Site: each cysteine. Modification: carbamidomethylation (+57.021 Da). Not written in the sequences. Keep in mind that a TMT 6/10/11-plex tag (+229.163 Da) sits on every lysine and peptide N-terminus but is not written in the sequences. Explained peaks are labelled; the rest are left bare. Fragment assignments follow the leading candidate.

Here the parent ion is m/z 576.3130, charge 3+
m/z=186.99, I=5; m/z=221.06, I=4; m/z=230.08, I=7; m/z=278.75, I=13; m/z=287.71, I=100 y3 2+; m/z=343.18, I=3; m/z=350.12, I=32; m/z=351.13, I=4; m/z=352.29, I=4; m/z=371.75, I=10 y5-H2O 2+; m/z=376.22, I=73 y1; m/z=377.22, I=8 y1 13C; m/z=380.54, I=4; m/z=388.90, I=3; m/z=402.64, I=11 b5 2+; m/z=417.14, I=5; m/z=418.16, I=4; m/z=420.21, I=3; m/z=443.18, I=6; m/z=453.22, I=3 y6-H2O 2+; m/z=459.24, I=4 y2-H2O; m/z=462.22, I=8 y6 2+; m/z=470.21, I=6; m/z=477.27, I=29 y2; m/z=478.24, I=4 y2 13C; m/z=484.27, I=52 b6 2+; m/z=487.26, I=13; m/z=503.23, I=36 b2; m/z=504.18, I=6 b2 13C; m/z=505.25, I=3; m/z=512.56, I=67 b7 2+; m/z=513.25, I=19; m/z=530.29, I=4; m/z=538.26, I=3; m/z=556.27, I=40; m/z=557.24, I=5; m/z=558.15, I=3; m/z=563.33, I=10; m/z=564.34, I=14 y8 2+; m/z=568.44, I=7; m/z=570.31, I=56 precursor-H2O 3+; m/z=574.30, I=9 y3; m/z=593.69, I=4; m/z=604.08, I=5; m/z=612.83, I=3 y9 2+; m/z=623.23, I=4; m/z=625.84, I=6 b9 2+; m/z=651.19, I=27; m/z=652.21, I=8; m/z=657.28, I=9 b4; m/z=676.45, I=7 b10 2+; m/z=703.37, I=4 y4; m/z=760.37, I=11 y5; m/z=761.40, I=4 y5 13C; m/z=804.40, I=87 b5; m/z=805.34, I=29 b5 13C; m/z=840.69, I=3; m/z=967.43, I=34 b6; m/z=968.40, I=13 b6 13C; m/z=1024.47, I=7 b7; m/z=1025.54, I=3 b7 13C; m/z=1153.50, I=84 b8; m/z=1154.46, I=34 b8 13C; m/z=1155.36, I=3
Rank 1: CLPGFYGEPTK
Match probability: 99%
Formula: C74[13C]8H125N15[15N]2O21S | Explained intensity: 76% | Cleavages seen: 9 of 10 | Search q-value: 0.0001 | Protein match: Laminin subunit alpha-2 (LAMA2, P24043) | Location: 788-798 | Species: Homo sapiens | Measured neutral mass: 1725.917 Da | Residues whose order the peaks leave open: C1-L2

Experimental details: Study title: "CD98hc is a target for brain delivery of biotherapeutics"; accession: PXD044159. Species sampled: Homo sapiens. The protease used was trypsin. Note that the data were acquired on Orbitrap Fusion with CID fragmentation. Fragment tolerance: 0.5 m/z.